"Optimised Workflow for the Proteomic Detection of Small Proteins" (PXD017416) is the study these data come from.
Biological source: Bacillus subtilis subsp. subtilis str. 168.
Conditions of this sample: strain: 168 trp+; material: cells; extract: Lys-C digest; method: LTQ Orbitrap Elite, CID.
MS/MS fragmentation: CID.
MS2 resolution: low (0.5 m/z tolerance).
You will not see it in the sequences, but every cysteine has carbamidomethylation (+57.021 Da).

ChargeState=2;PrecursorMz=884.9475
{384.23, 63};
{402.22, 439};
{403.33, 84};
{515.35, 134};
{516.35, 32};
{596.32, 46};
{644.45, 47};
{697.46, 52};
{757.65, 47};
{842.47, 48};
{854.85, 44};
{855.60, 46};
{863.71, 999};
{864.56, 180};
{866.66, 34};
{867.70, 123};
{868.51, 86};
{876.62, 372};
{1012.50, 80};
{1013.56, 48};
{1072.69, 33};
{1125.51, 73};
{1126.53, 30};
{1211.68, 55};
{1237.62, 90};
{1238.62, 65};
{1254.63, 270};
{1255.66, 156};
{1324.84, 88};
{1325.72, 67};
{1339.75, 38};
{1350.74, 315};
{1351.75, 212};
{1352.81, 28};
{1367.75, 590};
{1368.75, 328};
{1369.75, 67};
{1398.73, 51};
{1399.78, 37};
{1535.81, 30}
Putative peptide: (carb)-GRNPQTGEEIEIPASK (medium, 75%)
Explained peaks: 1367.75 [b12]; 402.22 [y4]; 1368.75 [b12 iso1]; 1350.74 [b12-NH3]; 1254.63 [b11]; 1351.75 [b12-NH3 iso1]; 1255.66 [b11 iso1]; 515.35 [y5]; 1237.62 [b11-NH3]; 403.33 [y4 iso1]; 1012.50 [b9]; 1125.51 [b10]; 1238.62 [b11-NH3 iso1]; 384.23 [y4-H2O]; 697.46 [b6]; 1398.73 [y13]; 1013.56 [b9 iso1]; 757.65 [y7]; 644.45 [y6]; 596.32 [b5]; 1339.75 [a12]; 1399.78 [y13 iso1]; 1072.69 [y10]; 516.35 [y5 iso1]; 1126.53 [b10 iso1]; 1535.81 [b14]